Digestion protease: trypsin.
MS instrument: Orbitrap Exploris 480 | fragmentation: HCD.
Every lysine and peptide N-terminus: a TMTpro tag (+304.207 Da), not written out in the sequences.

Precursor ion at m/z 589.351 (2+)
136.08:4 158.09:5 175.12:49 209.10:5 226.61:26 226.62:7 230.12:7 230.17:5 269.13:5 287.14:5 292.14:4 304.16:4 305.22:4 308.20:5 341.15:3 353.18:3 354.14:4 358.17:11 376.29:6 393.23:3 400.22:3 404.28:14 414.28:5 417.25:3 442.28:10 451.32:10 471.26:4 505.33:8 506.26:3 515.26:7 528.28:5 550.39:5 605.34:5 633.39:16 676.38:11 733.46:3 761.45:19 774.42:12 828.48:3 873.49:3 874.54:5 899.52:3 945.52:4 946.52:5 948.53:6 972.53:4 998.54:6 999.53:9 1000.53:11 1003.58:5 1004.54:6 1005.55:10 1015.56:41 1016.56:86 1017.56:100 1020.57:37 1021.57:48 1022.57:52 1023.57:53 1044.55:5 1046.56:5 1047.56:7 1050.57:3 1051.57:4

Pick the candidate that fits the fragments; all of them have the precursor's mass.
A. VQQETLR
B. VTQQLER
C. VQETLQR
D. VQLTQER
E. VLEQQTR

B: VTQQLER. Series b and y, matched ions: 4 for A, 10 for B, 4 for C, 6 for D and 4 for E.

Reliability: confident, 99%
Labelled peaks: 158.09: y1-NH3, 175.12: y1, 287.14: y2-NH3, 304.16: y2, 305.22: intact tag, 376.29: a1, 400.22: y3-NH3, 404.28: b1, 417.25: y3, 505.33: b2, 528.28: y4-NH3, 633.39: b3, 733.46: a4, 761.45: b4, 774.42: y6, 874.54: b5, 1003.58: b6